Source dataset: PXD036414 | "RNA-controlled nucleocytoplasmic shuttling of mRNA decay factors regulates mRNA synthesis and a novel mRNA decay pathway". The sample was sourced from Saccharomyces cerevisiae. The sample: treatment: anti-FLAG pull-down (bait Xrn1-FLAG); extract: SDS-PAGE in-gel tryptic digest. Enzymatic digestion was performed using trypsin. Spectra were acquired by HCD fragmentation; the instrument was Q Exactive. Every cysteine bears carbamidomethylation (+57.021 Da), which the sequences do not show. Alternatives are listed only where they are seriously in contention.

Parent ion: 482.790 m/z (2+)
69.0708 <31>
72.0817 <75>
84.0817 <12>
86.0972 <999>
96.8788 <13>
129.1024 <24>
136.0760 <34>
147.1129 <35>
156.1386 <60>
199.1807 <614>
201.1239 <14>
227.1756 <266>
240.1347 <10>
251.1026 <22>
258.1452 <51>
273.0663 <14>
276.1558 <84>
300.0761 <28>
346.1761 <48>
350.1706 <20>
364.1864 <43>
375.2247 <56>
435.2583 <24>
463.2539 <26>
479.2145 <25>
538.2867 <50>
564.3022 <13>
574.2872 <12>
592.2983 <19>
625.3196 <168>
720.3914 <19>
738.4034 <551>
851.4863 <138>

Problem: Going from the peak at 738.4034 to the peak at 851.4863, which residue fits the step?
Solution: Difference 113.0829, in line with leucine or isoleucine (L/I) (residue mass 113.0841).

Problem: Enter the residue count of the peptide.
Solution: Residues: 8.

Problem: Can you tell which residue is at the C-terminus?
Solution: That is lysine (K).

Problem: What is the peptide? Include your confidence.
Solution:
1) ILLSYVEK (almost certain, 99%)

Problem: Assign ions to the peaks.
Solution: immonium V at 72.0817, immonium K-NH3 at 84.0817, immonium L/I at 86.0972, y1-H2O at 129.1024, immonium Y at 136.0760, y1 at 147.1129, a2 at 199.1807, int(LS) at 201.1239, b2 at 227.1756, int(SY) at 251.1026, y2-H2O at 258.1452, y2 at 276.1558, int(LSY-H2O) at 346.1761, int(SYV) at 350.1706, int(LSY) at 364.1864, y3 at 375.2247, int(LSYV) at 463.2539, int(SYVE) at 479.2145, y4 at 538.2867, y5 at 625.3196, y6-H2O at 720.3914, y6 at 738.4034, y7 at 851.4863

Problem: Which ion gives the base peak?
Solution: The annotation at m/z 86.0972 is immonium L/I, which stands for the immonium ion of leucine or isoleucine.